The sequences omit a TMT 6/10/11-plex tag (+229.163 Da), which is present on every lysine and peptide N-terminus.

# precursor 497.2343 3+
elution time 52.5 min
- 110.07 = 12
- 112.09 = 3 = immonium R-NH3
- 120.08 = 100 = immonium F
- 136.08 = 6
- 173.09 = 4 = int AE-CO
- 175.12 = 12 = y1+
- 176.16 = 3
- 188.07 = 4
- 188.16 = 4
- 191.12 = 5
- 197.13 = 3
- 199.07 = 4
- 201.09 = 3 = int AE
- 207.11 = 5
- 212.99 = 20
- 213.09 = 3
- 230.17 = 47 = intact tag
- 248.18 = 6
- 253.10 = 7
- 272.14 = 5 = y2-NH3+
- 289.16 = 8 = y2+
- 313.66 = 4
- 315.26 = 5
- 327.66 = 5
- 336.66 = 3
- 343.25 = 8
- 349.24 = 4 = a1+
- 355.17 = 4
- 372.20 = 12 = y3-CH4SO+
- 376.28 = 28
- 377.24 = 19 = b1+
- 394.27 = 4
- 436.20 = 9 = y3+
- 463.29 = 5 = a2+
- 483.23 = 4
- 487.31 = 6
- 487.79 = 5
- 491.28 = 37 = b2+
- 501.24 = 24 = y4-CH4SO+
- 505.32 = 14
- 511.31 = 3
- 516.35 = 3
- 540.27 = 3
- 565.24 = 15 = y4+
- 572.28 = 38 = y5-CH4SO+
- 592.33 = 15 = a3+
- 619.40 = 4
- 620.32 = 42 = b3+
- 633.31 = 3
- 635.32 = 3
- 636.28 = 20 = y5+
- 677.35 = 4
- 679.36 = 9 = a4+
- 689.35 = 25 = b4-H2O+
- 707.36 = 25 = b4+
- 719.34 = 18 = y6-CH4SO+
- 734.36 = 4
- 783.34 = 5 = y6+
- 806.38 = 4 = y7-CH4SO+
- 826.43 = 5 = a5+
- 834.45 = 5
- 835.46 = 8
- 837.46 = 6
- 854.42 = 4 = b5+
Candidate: FNESFAEM[+15.9949]NR, probability 99%
PTMs: oxidation on M8
Theoretical neutral mass: 1488.6870 Da
Precursor mass error: -4.0 ppm
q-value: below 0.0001
Protein match: Cytochrome c oxidase subunit 4 isoform 1, mitochondrial (COX4I1, F6ZKC8)
Organism: Equus caballus
Observed mass: 1488.681 Da

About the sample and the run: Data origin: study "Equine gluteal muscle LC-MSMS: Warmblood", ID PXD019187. Sampled organism(s): Equus caballus. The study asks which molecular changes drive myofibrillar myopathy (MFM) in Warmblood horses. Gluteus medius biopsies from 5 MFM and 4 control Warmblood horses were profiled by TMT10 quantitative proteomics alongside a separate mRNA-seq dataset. The sample: strain: Warmblood; material: gluteus medius muscle; mixed groups: myofibrillar myopathy and control horses in one TMT10 set; extract: RIPA buffer protein extract, tryptic peptides. The digestion used trypsin. MS/MS acquired on Q Exactive HF.